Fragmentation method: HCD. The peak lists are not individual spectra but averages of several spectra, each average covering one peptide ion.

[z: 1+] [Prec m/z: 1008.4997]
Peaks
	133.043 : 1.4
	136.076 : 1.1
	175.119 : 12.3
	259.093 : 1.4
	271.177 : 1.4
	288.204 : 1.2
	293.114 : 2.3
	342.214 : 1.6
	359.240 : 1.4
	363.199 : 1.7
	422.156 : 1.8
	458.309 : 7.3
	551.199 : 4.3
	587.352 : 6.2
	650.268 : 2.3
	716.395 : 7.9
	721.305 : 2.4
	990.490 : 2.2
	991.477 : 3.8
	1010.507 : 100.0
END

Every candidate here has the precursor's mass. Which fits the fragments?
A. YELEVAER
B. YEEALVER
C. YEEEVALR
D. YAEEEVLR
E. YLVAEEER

Selected: C, YEEEVALR.

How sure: confident, 99%
Identified fragments: y1 = 175.119 | y6 = 716.395 | y4 = 458.309 | y5 = 587.352 | b4 = 551.199 | precursor-NH3 = 991.477 | b6 = 721.305 | b2 = 293.114 | b5 = 650.268 | precursor-H2O = 990.490 | b3 = 422.156 | y3 = 359.240 | y2 = 288.204 | immonium Y = 136.076